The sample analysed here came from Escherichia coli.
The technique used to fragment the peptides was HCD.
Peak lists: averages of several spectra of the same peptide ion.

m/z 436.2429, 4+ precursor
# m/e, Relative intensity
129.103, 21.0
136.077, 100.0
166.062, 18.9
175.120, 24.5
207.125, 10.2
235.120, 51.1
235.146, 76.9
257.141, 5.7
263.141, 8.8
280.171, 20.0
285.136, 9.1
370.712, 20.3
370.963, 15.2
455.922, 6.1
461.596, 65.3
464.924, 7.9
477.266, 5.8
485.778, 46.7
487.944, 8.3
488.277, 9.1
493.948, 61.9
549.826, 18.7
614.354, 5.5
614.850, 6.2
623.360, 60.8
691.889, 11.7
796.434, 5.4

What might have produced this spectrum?
YVPHFKPGKELRDR
Match confidence: near certain, 99%

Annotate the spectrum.
y1 +R at 175.12 | y4++ +LRD at 280.17 | y8++ at 485.78 | y9++ +K at 549.83 | y10++ +F at 623.36 | y11++ +H at 691.89 | y11+++ at 461.60 | y12+++ +P at 493.95 | y12++++ at 370.71 | b2 +YV at 263.14 | y8-NH3++ at 477.27 | y10-H2O++ at 614.35 | y10-NH3++ at 614.85 | a2 at 235.15 | internal PH-CO at 207.13 | internal PH at 235.12 | internal HF-CO at 257.14 | internal HF at 285.14 | imm(Y) at 136.08 | y12++++ iso1 at 370.96